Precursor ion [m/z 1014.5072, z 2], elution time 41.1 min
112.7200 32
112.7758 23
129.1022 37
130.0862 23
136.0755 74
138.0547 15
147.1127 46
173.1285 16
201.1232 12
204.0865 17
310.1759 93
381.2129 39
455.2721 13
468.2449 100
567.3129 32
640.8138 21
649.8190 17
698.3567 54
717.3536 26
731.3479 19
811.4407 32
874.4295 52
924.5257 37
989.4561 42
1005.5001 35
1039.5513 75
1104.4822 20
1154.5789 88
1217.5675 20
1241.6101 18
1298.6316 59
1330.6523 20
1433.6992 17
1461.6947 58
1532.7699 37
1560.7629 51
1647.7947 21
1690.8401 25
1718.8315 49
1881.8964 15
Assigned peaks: 147.11 = y1 +K, 310.18 = y2 +Y, 381.21 = y3 +A, 468.24 = y4 +S, 567.31 = y5 +V, 874.43 = y8 +SGY, 989.46 = y9 +D, 1104.48 = y10 +D, 1217.57 = y11 +L, 1330.65 = y12 +I, 455.27 = b5, 698.36 = b7 +QD, 811.44 = b8 +I, 924.53 = b9 +L, 1039.55 = b10 +D, 1154.58 = b11 +D, 1241.61 = b12 +S, 1298.63 = b13 +G, 649.82 = b13++, 1461.69 = b14 +Y, 731.35 = b14++, 1560.76 = b15 +V, 1647.79 = b16 +S, 1718.83 = b17 +A, 1881.90 = b18 +Y, 129.10 = y1-H2O, 130.09 = y1-NH3, 640.81 = b13-H2O++, 1433.70 = a14, 1532.77 = a15, 1690.84 = a17, 1005.50 = precursor-H2O++, 136.08 = imm(Y)
Candidates: {"GIAGRQDILDDSGYVSAYK": 0.99}
PTMs: none; Share of listed intensity explained: 91%; Cleavages seen: 13 of 18; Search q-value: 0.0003; From protein: Tubulin polymerization-promoting protein family member 3 (TPPP3, Q9BW30); Taxon: Homo sapiens; Precursor neutral mass: 2027.000 Da; Order not fixed by the main ion series: G1-R5, Q6-D7

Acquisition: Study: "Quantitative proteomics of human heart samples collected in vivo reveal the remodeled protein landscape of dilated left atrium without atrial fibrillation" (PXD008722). Sample species: Homo sapiens. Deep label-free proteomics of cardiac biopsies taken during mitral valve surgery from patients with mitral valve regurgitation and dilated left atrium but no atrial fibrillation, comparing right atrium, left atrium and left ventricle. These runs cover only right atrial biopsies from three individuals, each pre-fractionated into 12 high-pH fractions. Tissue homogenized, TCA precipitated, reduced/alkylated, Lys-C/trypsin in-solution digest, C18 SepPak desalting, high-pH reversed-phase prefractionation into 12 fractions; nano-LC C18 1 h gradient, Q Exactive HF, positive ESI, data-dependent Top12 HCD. Conditions of this sample: material: right atrium biopsy; clinical group: mitral valve regurgitation; fraction: 10. Protease used: trypsin. MS/MS fragmentation: HCD.